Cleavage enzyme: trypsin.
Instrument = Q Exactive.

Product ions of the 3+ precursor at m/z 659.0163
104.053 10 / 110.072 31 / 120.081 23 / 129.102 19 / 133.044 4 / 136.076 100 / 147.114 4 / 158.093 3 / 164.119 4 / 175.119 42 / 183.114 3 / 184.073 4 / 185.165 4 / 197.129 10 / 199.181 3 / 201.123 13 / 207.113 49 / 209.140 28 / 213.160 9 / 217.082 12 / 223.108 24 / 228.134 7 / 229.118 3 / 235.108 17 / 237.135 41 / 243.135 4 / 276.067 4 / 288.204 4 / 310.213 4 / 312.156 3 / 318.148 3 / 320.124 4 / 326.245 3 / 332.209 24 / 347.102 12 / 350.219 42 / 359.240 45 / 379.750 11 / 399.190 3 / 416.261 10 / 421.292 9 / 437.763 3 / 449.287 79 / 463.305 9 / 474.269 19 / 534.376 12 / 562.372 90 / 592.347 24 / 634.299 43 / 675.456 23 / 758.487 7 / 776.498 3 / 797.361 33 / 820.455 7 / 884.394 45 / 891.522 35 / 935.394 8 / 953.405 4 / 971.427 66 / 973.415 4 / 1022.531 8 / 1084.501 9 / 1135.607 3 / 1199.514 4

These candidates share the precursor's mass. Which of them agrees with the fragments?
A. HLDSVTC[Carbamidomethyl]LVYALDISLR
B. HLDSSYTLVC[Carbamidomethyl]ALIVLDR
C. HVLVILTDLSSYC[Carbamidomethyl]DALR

Best fit: C

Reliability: 99%
Peaks accounted for: 136.076 imm Y, 562.372 b_5, 449.287 b_4, 971.427 y_8, 884.394 y_7, 359.240 y_3, 634.299 y_5, 175.119 y_1, 350.219 b_3, 237.135 b_2, 797.361 y_6, 110.072 imm H, 209.140 a_2, 332.209 b_3-H2O, 675.456 b_6, 474.269 y_4, 201.123 int LS, 217.082 int TD, 534.376 a_5, 347.102 int C[Carbamidomethyl]DA, 379.750 b_7-H2O++, 213.160 int VL, 421.292 a_4, 1084.501 y_9, 758.487 b_7-H2O, 133.044 imm C(cam), 185.165 int VL-CO, 288.204 y_2, 276.067 int C[Carbamidomethyl]D, 158.093 y_1-NH3, 229.118 int DL, 326.245 int LVI, 776.498 b_7, 183.114 int LS-H2O